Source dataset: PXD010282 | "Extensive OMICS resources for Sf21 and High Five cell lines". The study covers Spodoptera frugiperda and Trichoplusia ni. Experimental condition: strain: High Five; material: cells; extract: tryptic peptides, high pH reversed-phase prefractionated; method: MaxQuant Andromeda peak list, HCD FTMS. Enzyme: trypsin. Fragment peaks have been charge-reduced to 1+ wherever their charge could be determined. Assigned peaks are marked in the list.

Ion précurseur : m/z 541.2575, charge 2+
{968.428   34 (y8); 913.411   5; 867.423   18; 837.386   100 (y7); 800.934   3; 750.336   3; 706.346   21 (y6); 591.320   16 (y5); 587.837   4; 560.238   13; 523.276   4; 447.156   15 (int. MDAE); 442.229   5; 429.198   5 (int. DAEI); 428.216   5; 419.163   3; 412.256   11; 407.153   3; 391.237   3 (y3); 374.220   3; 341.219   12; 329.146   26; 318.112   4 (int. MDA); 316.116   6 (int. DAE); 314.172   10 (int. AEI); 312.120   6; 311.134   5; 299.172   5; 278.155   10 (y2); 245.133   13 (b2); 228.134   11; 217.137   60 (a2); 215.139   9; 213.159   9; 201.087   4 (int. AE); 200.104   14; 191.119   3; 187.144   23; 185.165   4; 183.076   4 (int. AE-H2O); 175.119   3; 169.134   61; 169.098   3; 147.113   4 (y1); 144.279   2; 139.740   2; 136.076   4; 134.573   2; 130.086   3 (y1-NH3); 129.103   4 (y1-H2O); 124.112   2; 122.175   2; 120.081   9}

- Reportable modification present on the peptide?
  No, nothing to report.

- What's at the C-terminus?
  It is lysine (K).

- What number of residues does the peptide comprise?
  9 residues.

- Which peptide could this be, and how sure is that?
    LMMDAEIMK - very high, 99%

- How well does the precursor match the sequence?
  The calculated value is m/z 541.2582, and the resulting error is -1.2 ppm.

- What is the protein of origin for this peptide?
  NFX1-type zinc finger-containing protein 1-like (LOC113498514, A0A7E5W1E6, Trichoplusia ni), residues 880 to 888; the same sequence is also encoded elsewhere (other genes: 1).